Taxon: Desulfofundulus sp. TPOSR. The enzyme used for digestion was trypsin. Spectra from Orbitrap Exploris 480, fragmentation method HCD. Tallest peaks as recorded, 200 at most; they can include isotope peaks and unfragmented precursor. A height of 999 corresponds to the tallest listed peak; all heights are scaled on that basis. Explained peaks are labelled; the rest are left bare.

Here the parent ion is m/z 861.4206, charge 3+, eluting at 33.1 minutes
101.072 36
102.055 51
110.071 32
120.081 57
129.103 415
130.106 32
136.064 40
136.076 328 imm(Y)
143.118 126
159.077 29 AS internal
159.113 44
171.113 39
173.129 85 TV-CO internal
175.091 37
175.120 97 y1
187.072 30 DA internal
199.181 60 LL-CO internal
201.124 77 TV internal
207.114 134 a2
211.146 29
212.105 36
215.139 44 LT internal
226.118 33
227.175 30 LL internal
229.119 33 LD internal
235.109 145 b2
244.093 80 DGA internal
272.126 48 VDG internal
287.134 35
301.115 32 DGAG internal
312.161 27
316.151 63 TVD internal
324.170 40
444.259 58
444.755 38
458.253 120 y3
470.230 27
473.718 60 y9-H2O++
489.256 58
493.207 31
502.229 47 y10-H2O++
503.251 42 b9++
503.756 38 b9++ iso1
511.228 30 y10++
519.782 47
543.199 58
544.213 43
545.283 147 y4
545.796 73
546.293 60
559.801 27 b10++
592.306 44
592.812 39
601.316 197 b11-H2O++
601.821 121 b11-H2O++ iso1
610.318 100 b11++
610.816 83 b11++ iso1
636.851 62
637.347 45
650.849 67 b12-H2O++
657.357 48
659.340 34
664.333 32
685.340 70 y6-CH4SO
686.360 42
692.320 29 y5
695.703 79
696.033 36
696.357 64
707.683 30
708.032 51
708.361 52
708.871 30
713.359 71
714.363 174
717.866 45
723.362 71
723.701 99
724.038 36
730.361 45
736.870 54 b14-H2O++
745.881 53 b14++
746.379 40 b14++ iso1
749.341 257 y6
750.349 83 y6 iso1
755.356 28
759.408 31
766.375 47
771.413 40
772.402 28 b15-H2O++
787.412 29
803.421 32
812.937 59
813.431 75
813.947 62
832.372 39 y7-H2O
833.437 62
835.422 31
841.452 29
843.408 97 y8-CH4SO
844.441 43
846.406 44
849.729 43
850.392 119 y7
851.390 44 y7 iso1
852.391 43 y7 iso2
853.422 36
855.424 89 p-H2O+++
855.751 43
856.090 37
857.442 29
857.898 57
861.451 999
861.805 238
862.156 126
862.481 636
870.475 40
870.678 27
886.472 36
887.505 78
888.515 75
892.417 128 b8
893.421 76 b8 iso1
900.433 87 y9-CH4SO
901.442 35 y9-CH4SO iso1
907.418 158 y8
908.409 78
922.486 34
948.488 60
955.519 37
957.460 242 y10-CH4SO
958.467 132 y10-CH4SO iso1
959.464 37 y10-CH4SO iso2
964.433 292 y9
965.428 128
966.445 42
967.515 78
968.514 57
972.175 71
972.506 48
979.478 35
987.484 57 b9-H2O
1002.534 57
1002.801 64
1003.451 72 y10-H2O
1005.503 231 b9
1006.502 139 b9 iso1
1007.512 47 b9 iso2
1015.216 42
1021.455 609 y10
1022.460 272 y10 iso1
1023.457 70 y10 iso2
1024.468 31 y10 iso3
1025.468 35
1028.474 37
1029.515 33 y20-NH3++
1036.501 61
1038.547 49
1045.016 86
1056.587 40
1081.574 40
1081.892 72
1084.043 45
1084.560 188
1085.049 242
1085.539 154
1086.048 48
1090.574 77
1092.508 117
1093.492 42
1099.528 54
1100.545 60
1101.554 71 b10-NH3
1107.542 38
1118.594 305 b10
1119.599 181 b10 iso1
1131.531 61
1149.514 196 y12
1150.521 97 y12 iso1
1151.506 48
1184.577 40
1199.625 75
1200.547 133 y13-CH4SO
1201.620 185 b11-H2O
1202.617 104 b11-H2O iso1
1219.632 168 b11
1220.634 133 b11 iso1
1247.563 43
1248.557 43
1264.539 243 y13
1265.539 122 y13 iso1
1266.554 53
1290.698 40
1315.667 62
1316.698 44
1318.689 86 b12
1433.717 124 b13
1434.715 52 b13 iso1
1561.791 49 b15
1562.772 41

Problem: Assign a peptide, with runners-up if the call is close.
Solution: YASDARLDLLTVDGAGGGTGM[Oxidation]SPWR [almost certain]

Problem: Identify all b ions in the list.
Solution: b2, b8, b9, b10, b11, b12, b13, b14 and b15.

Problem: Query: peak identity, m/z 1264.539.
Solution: The peak at m/z 1264.539 is the ion y13, which here means the last 13 residues (DGAGGGTGMSPWR), charge 1+.

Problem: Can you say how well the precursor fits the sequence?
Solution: The expected m/z is 861.4150, making the error +6.5 ppm.